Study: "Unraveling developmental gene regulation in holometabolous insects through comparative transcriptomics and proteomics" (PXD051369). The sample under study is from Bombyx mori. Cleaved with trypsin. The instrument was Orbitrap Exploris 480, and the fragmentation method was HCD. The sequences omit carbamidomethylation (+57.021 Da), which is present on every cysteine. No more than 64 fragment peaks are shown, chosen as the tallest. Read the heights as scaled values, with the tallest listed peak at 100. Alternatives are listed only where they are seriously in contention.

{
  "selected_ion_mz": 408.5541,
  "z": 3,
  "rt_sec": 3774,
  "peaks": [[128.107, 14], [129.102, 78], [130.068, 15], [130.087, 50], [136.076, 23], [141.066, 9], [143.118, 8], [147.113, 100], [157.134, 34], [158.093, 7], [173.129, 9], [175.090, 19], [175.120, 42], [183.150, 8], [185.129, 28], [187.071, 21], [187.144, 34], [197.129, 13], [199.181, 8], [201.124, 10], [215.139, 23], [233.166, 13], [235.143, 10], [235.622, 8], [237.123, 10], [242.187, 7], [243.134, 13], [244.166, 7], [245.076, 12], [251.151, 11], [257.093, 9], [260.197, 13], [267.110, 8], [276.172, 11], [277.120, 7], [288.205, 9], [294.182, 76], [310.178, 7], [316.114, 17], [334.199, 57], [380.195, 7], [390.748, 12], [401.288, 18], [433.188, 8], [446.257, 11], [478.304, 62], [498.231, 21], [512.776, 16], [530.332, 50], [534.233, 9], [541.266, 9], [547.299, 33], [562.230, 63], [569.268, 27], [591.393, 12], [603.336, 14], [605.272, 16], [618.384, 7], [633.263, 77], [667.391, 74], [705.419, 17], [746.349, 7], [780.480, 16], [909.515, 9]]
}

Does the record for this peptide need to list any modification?
Yep: oxidation on M1.

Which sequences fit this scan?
{"M(ox)REEAIALFK": "confident, 99%"}

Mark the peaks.
y1 at 147.113; y1-H2O at 129.102; b5 at 633.263; y2 at 294.182; b4 at 562.230; y4 at 478.304; y1-NH3 at 130.087; b5-CH4SO at 569.268; b4-CH4SO at 498.231; a5 at 605.272; y5 at 591.393; y2-H2O at 276.172; a4 at 534.233; b3 at 433.188; b6 at 746.349
Probably mixed in: MADEIHEIIR, charge 3, m/z 409.54; its peaks: y1 at 175.120; y2 at 288.205; y3 at 401.288; y4 at 530.332; y5 at 667.391; y7 at 909.515